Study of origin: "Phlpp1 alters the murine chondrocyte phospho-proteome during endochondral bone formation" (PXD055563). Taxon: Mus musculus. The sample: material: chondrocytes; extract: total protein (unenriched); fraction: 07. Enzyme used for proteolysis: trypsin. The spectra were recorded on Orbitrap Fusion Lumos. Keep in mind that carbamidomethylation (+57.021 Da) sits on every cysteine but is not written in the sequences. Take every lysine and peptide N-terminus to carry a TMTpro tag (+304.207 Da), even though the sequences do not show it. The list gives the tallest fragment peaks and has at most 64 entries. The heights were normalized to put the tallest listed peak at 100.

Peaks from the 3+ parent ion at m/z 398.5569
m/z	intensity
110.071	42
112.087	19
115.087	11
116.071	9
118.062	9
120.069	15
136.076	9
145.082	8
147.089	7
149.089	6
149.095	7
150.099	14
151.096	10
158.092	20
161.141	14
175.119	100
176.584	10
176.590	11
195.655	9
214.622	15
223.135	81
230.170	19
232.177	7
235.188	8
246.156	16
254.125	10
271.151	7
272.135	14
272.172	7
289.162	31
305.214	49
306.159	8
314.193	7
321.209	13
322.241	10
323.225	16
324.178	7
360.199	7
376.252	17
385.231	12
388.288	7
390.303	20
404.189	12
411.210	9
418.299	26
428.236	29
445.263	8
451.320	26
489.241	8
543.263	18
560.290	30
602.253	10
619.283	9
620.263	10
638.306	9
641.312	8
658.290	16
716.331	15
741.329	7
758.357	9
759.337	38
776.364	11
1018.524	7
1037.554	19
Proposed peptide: ITDDNRR 0.90
Modified residues: only the fixed ones; Molecular formula: C42[13C]7H85N15[15N]2O17; Error: +0.3 ppm; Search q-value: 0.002; Taxon: Mus musculus; Measured neutral mass: 1192.649 Da
Fragment annotation:
175.119 → y1
445.263 → y3
223.135 → y3²⁺
560.290 → y4
776.364 → y6
418.299 → b1
158.092 → y1-NH3
314.193 → y2-NH3
428.236 → y3-NH3
214.622 → y3-NH3²⁺
543.263 → y4-NH3
272.135 → y4-NH3²⁺
658.290 → y5-NH3
758.357 → y6-H2O
759.337 → y6-NH3
390.303 → a1
271.151 → int. NR
112.087 → imm(R-NH3)
305.214 → cleaved tag